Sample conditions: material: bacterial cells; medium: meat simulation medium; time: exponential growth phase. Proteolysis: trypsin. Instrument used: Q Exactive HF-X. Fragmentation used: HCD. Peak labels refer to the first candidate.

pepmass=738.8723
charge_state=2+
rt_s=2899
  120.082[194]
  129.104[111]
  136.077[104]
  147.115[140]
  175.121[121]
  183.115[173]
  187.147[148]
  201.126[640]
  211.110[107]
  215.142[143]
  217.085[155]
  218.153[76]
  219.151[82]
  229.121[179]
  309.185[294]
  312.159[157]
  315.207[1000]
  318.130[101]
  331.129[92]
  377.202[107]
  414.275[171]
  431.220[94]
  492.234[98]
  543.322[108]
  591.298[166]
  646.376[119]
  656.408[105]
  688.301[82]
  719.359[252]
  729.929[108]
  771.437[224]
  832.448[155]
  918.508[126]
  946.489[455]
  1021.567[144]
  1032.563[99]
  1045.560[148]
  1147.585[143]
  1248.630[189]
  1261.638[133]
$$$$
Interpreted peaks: y1 +K at 147.115 | y2 +A at 218.153 | y3 +P at 315.207 | y4 +V at 414.275 | y5 +E at 543.322 | y6 +I at 656.408 | y7 +D at 771.437 | y8 +F at 918.508 | y9 +N at 1032.563 | y10 +D at 1147.585 | y11 +T at 1248.630 | b2 +EV at 229.121 | y1-H2O at 129.104 | b2-H2O at 211.110 | b3-H2O at 312.159 | b6-H2O at 688.301 | a2 at 201.126 | int TD at 217.085 | int TDN at 331.129 | immonium F at 120.082
Peptide call: EVTDNFDIEVPAK - high, 99%
Mods: none
Chemical formula: C65H101N15O24
Monoisotopic mass: 1475.7144 Da
Matched intensity: 57%
Bond coverage: 11 of 12
Order not shown by the fragments: E1-V2
Apparently also in the isolation window: LTDTVNLQVDMAR (2+, m/z 738.39): y1 at 175.121 | b2 at 215.142 | y3 at 377.202 | b4 at 431.220 | y4 at 492.234 | y5 at 591.298 | y6 at 719.359 | y7 at 832.448 | y8 at 946.489 | y9 at 1045.560 | y11 at 1261.638